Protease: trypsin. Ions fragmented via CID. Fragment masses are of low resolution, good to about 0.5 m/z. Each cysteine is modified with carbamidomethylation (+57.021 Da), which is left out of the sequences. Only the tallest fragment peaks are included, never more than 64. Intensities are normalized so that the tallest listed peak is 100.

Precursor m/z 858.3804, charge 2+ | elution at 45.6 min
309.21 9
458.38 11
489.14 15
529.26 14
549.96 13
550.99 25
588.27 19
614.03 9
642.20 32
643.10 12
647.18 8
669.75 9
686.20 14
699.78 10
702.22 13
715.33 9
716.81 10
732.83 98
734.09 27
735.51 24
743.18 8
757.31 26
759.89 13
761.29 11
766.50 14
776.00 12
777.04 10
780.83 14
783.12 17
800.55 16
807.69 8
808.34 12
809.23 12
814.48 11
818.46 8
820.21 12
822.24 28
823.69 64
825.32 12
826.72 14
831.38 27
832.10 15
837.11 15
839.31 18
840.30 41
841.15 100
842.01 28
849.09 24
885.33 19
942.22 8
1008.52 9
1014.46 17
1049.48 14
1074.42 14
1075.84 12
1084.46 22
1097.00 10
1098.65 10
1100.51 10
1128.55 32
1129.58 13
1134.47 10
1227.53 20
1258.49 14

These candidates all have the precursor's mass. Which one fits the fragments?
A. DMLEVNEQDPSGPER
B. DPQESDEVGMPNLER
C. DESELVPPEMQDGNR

Answer: A
b and y ions matched in the spectrum: 16 for A, 2 for B and 2 for C.

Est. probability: 0.99
Annotated peaks:
- 642.20: y6
- 1128.55: y10
- 831.38: b7
- 757.31: y7
- 735.51: y13++
- 1227.53: y11
- 885.33: y8
- 588.27: b5
- 1014.46: y9
- 489.14: b4
- 1074.42: b9
- 1258.49: b11
- 1129.58: y10 isotope
- 702.22: b6
- 643.10: y6 isotope